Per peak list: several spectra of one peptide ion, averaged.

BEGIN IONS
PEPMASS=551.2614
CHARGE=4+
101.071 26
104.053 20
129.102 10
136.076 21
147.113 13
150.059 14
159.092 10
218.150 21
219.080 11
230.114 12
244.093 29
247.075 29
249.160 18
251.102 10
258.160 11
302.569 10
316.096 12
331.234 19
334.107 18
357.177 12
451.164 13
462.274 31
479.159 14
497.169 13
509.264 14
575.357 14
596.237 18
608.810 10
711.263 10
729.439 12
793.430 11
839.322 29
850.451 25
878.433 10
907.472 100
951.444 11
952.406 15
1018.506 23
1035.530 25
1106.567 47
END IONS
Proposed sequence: MDSYVDQLQAQGGSM[Oxidation]IMLAK
Est. probability: 95%
Calculated mass: 2201.0167 Da; Matched intensity: 51%; Protein's organism: Escherichia coli
Annotation:
  147.11 y1
  218.15 y2
  331.23 y3
  462.27 y4
  575.36 y5
  247.08 b2
  334.11 b3
  497.17 b4
  596.24 b5
  711.26 b6
  839.32 b7
  952.41 b8
  129.10 y1-H2O
  316.10 b3-H2O
  479.16 b4-H2O
  219.08 a2
  244.09 int DQ
  251.10 int SY
  357.18 int DQL
  101.07 immonium Q
  104.05 immonium M
  136.08 immonium Y

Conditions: This one is from Escherichia coli. Which fragmentation method? HCD.